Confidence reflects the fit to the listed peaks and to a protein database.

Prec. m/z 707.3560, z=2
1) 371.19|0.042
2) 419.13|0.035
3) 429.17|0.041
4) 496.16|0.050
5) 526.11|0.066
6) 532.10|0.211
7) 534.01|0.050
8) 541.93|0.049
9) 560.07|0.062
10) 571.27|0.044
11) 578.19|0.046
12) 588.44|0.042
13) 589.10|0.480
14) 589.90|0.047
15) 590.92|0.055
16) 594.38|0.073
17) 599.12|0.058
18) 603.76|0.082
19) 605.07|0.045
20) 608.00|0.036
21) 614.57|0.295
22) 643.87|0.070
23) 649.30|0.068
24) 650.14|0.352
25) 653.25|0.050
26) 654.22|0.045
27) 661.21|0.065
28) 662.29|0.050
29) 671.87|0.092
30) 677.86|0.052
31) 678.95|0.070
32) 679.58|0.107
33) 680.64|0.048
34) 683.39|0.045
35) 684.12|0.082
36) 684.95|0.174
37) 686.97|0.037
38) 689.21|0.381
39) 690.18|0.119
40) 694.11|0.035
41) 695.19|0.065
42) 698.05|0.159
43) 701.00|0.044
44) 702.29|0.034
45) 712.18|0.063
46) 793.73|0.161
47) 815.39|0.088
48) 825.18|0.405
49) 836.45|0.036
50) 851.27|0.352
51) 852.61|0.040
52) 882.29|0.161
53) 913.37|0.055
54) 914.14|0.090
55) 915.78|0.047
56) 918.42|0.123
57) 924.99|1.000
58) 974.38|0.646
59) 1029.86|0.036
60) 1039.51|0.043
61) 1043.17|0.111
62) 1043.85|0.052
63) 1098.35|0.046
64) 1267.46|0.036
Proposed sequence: GDVVC(nem)IIGPSGSGK
Estimated probability: 0.99
Lower-ranked matches: none
Modifications: N-ethylmaleimide on C5; Molecular formula: C60H100N16O21S; Theoretical neutral mass: 1412.6970 Da; Explained intensity: 26%; Bonds covered: 6 of 13; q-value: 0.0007; Measured neutral mass: 1412.697 Da
Peaks accounted for:
1) 371.19|0.042 <b4>
2) 419.13|0.035 <unassigned>
3) 429.17|0.041 <unassigned>
4) 496.16|0.050 <unassigned>
5) 526.11|0.066 <unassigned>
6) 532.10|0.211 <y6>
7) 534.01|0.050 <unassigned>
8) 541.93|0.049 <unassigned>
9) 560.07|0.062 <unassigned>
10) 571.27|0.044 <unassigned>
11) 578.19|0.046 <unassigned>
12) 588.44|0.042 <unassigned>
13) 589.10|0.480 <y7>
14) 589.90|0.047 <y7+i>
15) 590.92|0.055 <unassigned>
16) 594.38|0.073 <unassigned>
17) 599.12|0.058 <b5>
18) 603.76|0.082 <unassigned>
19) 605.07|0.045 <unassigned>
20) 608.00|0.036 <unassigned>
21) 614.57|0.295 <unassigned>
22) 643.87|0.070 <unassigned>
23) 649.30|0.068 <unassigned>
24) 650.14|0.352 <unassigned>
25) 653.25|0.050 <unassigned>
26) 654.22|0.045 <unassigned>
27) 661.21|0.065 <unassigned>
28) 662.29|0.050 <unassigned>
29) 671.87|0.092 <unassigned>
30) 677.86|0.052 <unassigned>
31) 678.95|0.070 <unassigned>
32) 679.58|0.107 <unassigned>
33) 680.64|0.048 <unassigned>
34) 683.39|0.045 <unassigned>
35) 684.12|0.082 <a6 or y8-H2O>
36) 684.95|0.174 <unassigned>
37) 686.97|0.037 <unassigned>
38) 689.21|0.381 <unassigned>
39) 690.18|0.119 <unassigned>
40) 694.11|0.035 <b6-H2O>
41) 695.19|0.065 <unassigned>
42) 698.05|0.159 <p-H2O(2+)>
43) 701.00|0.044 <unassigned>
44) 702.29|0.034 <y8>
45) 712.18|0.063 <b6>
46) 793.73|0.161 <unassigned>
47) 815.39|0.088 <y9>
48) 825.18|0.405 <b7>
49) 836.45|0.036 <unassigned>
50) 851.27|0.352 <unassigned>
51) 852.61|0.040 <unassigned>
52) 882.29|0.161 <b8>
53) 913.37|0.055 <unassigned>
54) 914.14|0.090 <unassigned>
55) 915.78|0.047 <unassigned>
56) 918.42|0.123 <unassigned>
57) 924.99|1.000 <unassigned>
58) 974.38|0.646 <unassigned>
59) 1029.86|0.036 <unassigned>
60) 1039.51|0.043 <unassigned>
61) 1043.17|0.111 <y10>
62) 1043.85|0.052 <unassigned>
63) 1098.35|0.046 <unassigned>
64) 1267.46|0.036 <b13>

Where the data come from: Digest: trypsin. Instrument: Orbitrap Fusion Lumos, CID. Fragment masses are of low resolution, good to about 0.5 m/z.